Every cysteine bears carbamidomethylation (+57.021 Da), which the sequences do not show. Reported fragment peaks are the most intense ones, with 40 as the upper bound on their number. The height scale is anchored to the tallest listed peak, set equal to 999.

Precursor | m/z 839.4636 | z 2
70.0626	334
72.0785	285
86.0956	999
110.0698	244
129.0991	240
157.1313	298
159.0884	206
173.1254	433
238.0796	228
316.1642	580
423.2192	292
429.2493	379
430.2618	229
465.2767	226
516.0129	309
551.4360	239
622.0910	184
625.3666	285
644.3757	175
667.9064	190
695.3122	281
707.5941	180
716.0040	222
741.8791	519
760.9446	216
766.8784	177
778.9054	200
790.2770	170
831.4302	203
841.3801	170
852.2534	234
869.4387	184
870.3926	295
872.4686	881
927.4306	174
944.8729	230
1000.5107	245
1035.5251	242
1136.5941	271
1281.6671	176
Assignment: LMALLTYPSVEEAIK [probable]
Modifications: none; Formula: C77H128N16O23S; Monoisotopic mass: 1676.9059 Da; Explained intensity: 37%; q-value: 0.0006; From protein: chorismate mutase (L484_020959, W9QTD0); Residues whose order the peaks leave open: L1-A3, P8-K15
Assignments:
mz,ion
872.47,y(8)
1035.53,y(9)
1136.59,y(10)
316.16,b(3)
429.25,b(4)
625.37,b(6)-H2O
70.06,P immonium
72.08,V immonium
86.10,L/I immonium

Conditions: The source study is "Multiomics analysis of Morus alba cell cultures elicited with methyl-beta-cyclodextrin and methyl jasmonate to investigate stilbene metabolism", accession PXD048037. Organism of origin: Morus alba. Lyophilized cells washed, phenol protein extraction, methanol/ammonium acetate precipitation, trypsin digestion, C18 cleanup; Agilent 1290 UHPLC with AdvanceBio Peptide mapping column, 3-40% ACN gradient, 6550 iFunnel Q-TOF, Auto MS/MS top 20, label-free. Digest: trypsin. Spectra from 6550 iFunnel Q-TOF LC/MS, fragmentation method CID.